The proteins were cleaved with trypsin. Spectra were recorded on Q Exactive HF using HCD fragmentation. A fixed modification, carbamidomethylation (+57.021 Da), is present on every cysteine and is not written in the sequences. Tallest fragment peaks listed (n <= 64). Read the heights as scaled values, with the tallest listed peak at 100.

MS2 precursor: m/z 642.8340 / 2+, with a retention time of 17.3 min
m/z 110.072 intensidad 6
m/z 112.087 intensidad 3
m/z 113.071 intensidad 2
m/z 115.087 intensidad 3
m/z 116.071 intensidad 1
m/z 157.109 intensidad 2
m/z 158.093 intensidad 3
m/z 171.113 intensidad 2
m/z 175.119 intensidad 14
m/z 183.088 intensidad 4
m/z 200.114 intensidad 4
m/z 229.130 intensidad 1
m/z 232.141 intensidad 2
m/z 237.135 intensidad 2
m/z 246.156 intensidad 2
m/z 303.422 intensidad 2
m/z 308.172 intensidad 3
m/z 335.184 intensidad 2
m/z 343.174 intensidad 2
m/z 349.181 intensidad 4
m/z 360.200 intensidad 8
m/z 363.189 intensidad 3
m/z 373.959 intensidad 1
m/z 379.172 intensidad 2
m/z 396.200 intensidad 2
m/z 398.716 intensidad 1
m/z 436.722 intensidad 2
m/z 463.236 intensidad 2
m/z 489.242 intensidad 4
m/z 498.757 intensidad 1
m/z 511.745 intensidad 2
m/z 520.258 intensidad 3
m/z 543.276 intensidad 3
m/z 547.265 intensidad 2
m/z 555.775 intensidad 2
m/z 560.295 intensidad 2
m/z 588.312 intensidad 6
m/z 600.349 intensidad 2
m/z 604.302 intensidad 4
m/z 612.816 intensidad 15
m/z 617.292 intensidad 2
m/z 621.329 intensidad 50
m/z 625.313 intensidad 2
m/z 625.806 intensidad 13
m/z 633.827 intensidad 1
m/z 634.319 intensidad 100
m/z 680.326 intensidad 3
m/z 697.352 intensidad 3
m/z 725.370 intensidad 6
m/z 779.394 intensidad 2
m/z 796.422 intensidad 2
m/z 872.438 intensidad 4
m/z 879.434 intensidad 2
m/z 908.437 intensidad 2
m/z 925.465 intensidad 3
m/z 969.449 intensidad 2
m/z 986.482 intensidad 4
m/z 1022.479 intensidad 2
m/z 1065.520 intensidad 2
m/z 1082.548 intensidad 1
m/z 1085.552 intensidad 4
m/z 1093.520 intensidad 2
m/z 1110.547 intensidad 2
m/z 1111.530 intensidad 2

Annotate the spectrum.
175.119 y1 +R, 246.156 y2 +A, 360.200 y3 +N, 489.242 y4 +E, 588.312 y5 +V, 725.370 y6 +H, 363.189 y6++, 872.438 y7 +F, 436.722 y7++, 986.482 y8 +N, 1085.552 y9 +V, 543.276 y9++, 200.114 b1 +[Carbamyl]-R, 560.295 b4 +VNF, 697.352 b5 +H, 349.181 b5++, 796.422 b6 +V, 398.716 b6++, 925.465 b7 +E, 463.236 b7++, 520.258 b8++ +N, 1110.547 b9 +A, 555.775 b9++, 157.109 y1-H2O, 158.093 y1-NH3, 229.130 y2-NH3, 343.174 y3-NH3, 969.449 y8-NH3, 396.200 b3-NH3, 680.326 b5-NH3, 779.394 b6-NH3, 908.437 b7-NH3, 1022.479 b8-NH3, 511.745 b8-NH3++, 1093.520 b9-NH3, 547.265 b9-NH3++, 1082.548 a9, 633.827 prec-H2O++, 634.319 prec-NH3++, 237.135 int. HV, 110.072 imm H, 112.087 imm R-NH3

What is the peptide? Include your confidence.
[Carbamyl]-RVNFHVENAR
Est. probability: 85%

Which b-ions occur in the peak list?
b1, b4, b5, b6, b7, b8 and b9.

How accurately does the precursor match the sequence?
Using the theoretical m/z of 642.8314, one obtains an error of +4.0 ppm.

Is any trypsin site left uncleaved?
missed=1; after R1.

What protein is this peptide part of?
DNA-directed RNA polymerase subunit alpha (rpoA, A0A0S4KU95), residues 196 to 205.